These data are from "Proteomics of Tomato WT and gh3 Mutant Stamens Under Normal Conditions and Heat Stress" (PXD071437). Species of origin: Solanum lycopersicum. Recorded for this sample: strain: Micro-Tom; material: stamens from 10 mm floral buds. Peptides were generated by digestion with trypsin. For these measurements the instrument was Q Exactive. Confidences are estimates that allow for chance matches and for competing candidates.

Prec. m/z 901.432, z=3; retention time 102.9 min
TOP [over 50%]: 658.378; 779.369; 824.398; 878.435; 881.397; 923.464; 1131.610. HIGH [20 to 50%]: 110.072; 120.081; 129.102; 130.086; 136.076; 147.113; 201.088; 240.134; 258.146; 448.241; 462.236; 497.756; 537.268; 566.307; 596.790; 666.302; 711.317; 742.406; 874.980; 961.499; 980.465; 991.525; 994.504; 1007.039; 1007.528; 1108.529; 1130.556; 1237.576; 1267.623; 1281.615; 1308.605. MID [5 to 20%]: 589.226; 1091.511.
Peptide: VHDDMLLVASEALAEQVSQENFEK
Posterior probability: 0.90
PTMs: none
Calculated mass: 2701.2905 Da
Matched intensity: 57%
Bond coverage: 13 of 23
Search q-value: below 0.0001
Protein: Malic enzyme (ME1, A0A3Q7JAV3)
Neutral mass: 2701.274 Da
Assignments: 147.113 (y1) | 537.268 (y4) | 666.302 (y5) | 881.397 (y7) | 980.465 (y8) | 1108.529 (y9) | 1237.576 (y10) | 1308.605 (y11) | 711.317 (b6) | 824.398 (b7) | 923.464 (b8) | 462.236 (b8²⁺) | 994.504 (b9) | 497.756 (b9²⁺) | 1281.615 (b12) | 129.102 (y1-H2O) | 130.086 (y1-NH3) | 258.146 (y2-H2O) | 1091.511 (y9-NH3) | 596.790 (b11-H2O²⁺) | 201.088 (int EA) | 110.072 (immonium H) | 120.081 (immonium F)